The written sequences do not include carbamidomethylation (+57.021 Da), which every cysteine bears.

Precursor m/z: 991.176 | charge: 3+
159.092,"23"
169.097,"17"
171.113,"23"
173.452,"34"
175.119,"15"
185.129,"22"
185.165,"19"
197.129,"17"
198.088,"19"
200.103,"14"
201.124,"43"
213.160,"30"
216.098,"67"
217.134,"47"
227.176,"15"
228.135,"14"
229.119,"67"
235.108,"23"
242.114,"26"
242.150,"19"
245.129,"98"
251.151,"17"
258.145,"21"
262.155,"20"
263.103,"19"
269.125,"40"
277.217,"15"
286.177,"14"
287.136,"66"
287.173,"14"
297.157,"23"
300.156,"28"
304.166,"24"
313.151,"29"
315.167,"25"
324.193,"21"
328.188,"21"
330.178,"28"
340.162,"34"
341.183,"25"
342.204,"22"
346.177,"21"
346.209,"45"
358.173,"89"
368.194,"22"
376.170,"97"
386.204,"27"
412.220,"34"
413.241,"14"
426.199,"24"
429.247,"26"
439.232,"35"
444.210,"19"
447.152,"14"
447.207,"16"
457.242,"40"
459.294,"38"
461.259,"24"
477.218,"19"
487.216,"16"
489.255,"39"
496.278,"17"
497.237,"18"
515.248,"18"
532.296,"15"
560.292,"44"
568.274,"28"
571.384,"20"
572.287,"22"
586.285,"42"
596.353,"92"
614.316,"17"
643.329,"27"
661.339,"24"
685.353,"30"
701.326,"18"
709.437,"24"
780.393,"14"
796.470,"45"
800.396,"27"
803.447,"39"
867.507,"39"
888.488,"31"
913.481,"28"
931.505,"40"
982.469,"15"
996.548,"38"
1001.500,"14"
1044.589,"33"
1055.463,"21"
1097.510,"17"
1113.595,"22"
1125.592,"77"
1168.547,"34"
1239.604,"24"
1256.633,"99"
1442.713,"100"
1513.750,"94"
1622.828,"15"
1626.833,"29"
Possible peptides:
1. AASGAVEVLATPFMIAWMEEASLHLAQK (99%)
Mods: none
Formula: C134H211N33O39S2
Share of listed intensity explained: 54%
Protein: Fluoroacetyl-CoA-specific thioesterase-like domain-containing protein (HMPREF0397_1564, D5REC9)
Residues: 23-50
Species: Fusobacterium nucleatum
Order taken from the database: A1-G4, L9-T11, P12-M14, A26-K28
Fragment ions: 159.092 -> immonium W | 198.088 -> ASG-H2O internal | 216.098 -> ASG internal | 228.135 -> GAV internal | 258.145 -> y2-NH3 | 269.125 -> b4-H2O | 286.177 -> LAT internal | 287.136 -> b4 | 300.156 -> AVE internal | 315.167 -> SGAV internal | 324.193 -> EVL-H2O internal | 328.188 -> VEV internal | 330.178 -> a5 | 340.162 -> b5-H2O | 342.204 -> EVL internal | 346.177 -> TPF internal | 346.209 -> y3 | 358.173 -> b5 | 376.170 -> PFM internal | 413.241 -> EVLA internal | 429.247 -> a6 | 439.232 -> b6-H2O | 457.242 -> b6 | 459.294 -> y4 | 477.218 -> TPFM internal | 489.255 -> PFMI internal | 560.292 -> PFMIA internal | 568.274 -> b7-H2O | 586.285 -> b7 | 596.353 -> y5 | 685.353 -> b8 | 709.437 -> y6 | 796.470 -> y7 | 867.507 -> y8 | 996.548 -> y9 | 1001.500 -> y17++ | 1125.592 -> y10 | 1239.604 -> y11-NH3 | 1256.633 -> y11 | 1442.713 -> y12 | 1513.750 -> y13 | 1626.833 -> y14

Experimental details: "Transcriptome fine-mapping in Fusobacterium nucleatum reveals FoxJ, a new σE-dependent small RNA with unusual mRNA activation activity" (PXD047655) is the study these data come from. Sample origin: Fusobacterium nucleatum subsp. nucleatum ATCC 23726. Conditions of this sample: strain: ATCC 23726; material: cells; genome: NZ_CP028109.1. The digest was prepared with trypsin. How were the spectra acquired? On Orbitrap Fusion, using HCD.